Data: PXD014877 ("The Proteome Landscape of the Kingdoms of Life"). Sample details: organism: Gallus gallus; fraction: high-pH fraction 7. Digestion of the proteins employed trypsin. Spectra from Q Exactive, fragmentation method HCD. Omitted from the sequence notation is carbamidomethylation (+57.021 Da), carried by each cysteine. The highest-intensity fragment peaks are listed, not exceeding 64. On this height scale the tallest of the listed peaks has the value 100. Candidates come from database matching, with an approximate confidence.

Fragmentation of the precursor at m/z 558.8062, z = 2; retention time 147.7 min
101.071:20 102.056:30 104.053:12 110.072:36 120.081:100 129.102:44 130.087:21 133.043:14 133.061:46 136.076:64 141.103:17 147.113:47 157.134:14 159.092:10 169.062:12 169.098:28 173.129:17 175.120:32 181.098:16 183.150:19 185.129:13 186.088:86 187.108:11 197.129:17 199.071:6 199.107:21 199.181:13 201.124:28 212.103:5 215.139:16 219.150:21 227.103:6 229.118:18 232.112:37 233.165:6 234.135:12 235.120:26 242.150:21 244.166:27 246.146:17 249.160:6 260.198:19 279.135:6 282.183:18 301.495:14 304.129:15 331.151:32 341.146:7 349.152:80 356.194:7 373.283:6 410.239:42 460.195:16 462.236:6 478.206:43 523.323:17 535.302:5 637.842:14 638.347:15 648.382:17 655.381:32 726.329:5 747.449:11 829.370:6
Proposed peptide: ANYIPALQLN, 0.99
Modified residues: none
Chemical formula: C51H81N13O15
Error: +0.3 ppm
Explained intensity: 33%
Backbone bonds with an ion: 5 of 9
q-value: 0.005
Source protein: AT-hook containing transcription factor 1 (AHCTF1, A0A8V0Y5R2)
Location: 962-971
Species: Gallus gallus
Measured neutral mass: 1115.598 Da
Termini: one end was not made by the enzyme
Order not shown by the fragments: A1-N2, P5-Q8
Peaks accounted for: 101.07 = imm Q; 133.06 = y1; 136.08 = imm Y; 169.06 = b2-NH3; 186.09 = b2; 229.12 = y2-NH3; 246.15 = y2; 282.18 = int. IPA; 349.15 = b3; 356.19 = y3-H2O; 410.24 = int. PALQ; 462.24 = b4; 523.32 = int. PALQL; 638.35 = y6-NH3; 655.38 = y6